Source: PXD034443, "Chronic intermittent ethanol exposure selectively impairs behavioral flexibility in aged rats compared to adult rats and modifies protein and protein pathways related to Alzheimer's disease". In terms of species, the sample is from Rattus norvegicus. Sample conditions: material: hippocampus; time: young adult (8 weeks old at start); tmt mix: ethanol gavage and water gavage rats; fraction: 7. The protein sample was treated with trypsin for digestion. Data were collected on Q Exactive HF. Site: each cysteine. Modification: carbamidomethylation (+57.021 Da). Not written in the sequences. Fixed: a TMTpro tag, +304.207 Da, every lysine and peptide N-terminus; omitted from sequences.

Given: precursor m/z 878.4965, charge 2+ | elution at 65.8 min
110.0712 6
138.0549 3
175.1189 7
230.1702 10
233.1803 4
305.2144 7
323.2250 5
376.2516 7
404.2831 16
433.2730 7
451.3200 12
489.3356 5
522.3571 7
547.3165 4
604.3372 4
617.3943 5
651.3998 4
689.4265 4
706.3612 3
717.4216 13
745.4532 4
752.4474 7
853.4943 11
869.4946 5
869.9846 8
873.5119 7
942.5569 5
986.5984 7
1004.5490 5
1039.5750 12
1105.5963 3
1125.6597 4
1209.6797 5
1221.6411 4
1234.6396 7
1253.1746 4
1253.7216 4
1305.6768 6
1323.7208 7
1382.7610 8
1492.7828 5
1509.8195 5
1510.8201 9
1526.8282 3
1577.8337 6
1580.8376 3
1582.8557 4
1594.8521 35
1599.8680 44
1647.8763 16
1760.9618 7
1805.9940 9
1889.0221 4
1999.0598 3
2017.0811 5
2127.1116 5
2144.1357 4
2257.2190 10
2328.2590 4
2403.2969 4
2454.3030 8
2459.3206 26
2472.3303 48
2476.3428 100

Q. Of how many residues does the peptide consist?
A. It contains 10 residues.

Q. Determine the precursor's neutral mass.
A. 1754.978 Da = 2 × (m/z − 1.00728).

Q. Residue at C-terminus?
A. Lysine, K.

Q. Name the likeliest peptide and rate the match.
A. QNGLWTTEAK
Assignment confidence: secure, 99%

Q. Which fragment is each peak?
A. 451.3200 y1 | 522.3571 y2 | 651.3998 y3 | 752.4474 y4 | 853.4943 y5 | 1039.5750 y6 | 1209.6797 y8 | 1323.7208 y9 | 433.2730 b1 | 547.3165 b2 | 604.3372 b3 | 717.4216 b4 | 1004.5490 b6 | 1105.5963 b7 | 1234.6396 b8 | 1305.6768 b9 | 689.4265 a4 | 869.4946 parent-H2O++ | 869.9846 parent-NH3++ | 305.2144 cleaved tag

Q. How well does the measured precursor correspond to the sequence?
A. The m/z should be 878.4979 in theory, so the error is -1.6 ppm.

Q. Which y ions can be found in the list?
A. y1, y2, y3, y4, y5, y6, y8 and y9.